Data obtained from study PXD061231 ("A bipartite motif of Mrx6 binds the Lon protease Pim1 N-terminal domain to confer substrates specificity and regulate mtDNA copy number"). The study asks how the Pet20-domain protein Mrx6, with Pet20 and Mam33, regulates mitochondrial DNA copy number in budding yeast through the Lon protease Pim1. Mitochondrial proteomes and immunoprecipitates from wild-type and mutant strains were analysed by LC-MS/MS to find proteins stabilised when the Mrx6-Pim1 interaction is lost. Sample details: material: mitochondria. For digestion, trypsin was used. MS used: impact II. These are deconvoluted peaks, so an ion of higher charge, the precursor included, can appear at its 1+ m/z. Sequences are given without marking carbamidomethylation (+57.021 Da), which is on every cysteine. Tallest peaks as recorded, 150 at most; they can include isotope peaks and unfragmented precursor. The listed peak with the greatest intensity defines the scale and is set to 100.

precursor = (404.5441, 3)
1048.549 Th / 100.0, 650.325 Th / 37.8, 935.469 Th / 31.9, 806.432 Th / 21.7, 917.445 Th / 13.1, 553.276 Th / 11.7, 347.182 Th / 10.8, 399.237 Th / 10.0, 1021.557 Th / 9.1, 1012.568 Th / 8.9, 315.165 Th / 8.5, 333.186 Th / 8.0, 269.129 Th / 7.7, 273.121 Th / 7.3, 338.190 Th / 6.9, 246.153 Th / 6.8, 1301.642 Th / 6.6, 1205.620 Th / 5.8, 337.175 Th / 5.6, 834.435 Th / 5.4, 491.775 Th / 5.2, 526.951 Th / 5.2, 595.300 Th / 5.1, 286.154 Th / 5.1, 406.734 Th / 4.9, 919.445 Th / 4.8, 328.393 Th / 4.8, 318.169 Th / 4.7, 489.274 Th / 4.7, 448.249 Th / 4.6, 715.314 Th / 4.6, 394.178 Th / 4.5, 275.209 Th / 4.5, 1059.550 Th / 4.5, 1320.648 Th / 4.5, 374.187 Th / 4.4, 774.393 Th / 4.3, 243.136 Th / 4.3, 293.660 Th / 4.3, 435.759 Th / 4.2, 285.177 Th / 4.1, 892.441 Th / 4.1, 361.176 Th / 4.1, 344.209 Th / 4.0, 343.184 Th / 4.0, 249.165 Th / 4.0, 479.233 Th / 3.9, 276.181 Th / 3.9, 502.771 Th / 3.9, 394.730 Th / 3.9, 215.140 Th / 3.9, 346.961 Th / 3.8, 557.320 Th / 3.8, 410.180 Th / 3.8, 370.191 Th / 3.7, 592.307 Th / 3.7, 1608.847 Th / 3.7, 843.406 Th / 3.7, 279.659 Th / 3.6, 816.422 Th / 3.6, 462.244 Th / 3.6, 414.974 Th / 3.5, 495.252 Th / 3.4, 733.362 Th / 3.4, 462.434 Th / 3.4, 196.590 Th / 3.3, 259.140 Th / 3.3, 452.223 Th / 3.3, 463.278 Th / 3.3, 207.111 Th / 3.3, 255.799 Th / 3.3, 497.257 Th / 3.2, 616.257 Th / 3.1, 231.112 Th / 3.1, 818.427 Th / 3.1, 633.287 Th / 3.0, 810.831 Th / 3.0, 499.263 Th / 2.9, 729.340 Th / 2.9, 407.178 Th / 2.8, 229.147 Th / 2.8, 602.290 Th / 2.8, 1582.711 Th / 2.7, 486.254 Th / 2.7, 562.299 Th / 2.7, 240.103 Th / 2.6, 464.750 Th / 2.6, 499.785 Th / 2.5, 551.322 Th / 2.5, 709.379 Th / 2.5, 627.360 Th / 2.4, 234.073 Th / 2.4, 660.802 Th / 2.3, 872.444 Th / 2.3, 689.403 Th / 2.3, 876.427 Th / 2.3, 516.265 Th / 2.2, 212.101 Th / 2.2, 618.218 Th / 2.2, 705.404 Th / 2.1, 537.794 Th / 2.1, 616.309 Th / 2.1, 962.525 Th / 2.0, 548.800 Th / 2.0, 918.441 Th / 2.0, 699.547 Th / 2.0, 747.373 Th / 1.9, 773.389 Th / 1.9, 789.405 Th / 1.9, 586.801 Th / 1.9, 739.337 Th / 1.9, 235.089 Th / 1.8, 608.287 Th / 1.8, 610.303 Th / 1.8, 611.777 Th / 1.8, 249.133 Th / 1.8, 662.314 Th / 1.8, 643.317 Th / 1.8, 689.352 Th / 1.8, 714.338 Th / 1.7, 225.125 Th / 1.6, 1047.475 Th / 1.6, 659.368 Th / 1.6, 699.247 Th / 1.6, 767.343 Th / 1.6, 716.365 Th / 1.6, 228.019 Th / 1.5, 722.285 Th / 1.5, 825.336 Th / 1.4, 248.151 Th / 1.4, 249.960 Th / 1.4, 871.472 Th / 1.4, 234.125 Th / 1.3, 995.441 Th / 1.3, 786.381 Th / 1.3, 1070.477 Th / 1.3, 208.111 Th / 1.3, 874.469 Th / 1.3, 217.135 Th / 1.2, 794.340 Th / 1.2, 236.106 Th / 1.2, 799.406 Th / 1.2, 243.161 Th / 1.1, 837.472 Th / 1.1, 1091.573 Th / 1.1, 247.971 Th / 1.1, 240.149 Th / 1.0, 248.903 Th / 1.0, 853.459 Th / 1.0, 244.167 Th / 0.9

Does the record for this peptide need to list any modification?
None to report.

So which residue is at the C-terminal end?
Arginine (R).

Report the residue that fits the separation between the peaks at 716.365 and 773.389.
For a gap of 57.024, the match is glycine (G), with residue mass 57.021.

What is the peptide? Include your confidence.
1) YLERPGGYTR [95%]

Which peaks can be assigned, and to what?
int. PGG = 212.101; b2-H2O = 259.140; int. LER = 399.237; y4-NH3 = 479.233; y9-NH3++ = 516.265; y5 = 553.276; b4 = 562.299; y6 = 650.325; b6 = 716.365; b7 = 773.389; y7-NH3 = 789.405; y7 = 806.432; y8-H2O = 917.445; y8-H2O iso1 = 918.441; b8-NH3 = 919.445; y8 = 935.469; y9 = 1048.549

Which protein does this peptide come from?
Large ribosomal subunit protein bL17m (MRPL8, P22353), residues 98 to 107.

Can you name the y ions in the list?
y5, y6, y7, y8 and y9.